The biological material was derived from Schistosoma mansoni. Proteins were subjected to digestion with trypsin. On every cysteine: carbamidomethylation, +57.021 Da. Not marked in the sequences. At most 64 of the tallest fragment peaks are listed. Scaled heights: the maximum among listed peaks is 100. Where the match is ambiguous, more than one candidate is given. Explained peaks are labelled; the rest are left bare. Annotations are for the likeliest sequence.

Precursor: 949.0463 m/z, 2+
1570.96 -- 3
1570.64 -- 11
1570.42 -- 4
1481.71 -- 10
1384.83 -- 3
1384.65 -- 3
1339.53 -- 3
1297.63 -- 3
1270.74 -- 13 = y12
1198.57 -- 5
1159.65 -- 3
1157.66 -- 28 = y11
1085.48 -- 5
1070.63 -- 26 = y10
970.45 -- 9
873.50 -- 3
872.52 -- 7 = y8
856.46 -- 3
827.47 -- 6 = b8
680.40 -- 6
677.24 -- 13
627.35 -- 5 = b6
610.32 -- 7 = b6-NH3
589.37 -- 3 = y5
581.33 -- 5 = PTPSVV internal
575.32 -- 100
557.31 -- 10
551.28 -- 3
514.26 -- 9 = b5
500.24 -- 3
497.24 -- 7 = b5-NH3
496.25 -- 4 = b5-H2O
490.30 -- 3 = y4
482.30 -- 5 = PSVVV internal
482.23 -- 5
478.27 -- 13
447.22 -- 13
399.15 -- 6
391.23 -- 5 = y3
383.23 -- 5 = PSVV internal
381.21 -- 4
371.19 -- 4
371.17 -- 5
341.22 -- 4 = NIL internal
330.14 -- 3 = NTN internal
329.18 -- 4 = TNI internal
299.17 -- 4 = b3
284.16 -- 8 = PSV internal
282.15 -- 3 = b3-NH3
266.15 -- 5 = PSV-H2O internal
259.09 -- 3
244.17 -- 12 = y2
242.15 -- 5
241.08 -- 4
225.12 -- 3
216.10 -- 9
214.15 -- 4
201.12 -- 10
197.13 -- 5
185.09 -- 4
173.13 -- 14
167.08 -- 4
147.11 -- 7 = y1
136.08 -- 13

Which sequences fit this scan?
IANTNILSPTPSVVVFPK - 0.99
Likely co-fragmented peptide: QLEEPGEDYDYMTNSTVQGIPPSFK [z=3] - b2 242.15, b3 371.19, y3 381.21, y4 478.27, b4 500.24, y5 575.32, b11 1339.53